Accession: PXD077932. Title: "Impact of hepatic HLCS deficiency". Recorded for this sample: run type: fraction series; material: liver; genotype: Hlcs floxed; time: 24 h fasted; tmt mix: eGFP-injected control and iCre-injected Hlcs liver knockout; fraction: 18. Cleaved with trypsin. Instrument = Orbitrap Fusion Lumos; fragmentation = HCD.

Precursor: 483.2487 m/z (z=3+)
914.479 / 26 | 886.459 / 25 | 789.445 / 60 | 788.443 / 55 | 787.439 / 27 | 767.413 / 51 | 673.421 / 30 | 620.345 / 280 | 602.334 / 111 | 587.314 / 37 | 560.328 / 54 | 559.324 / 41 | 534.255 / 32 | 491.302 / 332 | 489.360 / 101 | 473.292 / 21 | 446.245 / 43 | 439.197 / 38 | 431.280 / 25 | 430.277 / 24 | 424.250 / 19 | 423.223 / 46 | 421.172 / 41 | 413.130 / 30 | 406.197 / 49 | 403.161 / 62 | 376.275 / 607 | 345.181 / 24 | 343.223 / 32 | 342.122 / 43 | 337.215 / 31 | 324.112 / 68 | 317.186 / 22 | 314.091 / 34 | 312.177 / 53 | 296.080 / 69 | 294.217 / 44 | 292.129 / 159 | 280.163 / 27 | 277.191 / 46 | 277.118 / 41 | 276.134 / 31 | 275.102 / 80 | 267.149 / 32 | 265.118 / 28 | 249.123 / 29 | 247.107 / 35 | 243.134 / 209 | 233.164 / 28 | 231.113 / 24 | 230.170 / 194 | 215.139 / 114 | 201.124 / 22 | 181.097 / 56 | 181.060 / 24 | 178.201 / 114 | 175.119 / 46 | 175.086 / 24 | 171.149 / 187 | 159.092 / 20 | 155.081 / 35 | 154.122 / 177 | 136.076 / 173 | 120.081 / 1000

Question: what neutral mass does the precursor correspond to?
Multiplying (m/z − 1.00728) by 3 gives a neutral mass of 1446.724 Da.

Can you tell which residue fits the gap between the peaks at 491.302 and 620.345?
It works out to 129.043, which fits glutamate (E) (residue mass 129.043).

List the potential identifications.
IEYQFFEDK[TMT6plex]
ID confidence: 99%

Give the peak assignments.
376.275 (y1 +K[TMT6plex]), 491.302 (y2 +D), 620.345 (y3 +E), 767.413 (y4 +F), 914.479 (y5 +F), 243.134 (b2 +IE), 406.197 (b3 +Y), 534.255 (b4 +Q), 473.292 (y2-H2O), 602.334 (y3-H2O), 215.139 (a2), 249.123 (FE-CO internal), 276.134 (QF internal), 277.118 (FE internal), 292.129 (YQ internal), 403.161 (EYQ-H2O internal), 421.172 (EYQ internal), 439.197 (YQF internal), 120.081 (immonium F), 136.076 (immonium Y), 230.170 (intact tag)

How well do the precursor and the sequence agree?
The mass error is +0.6 ppm, as the calculated m/z is 483.2484.

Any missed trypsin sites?
Zero missed sites.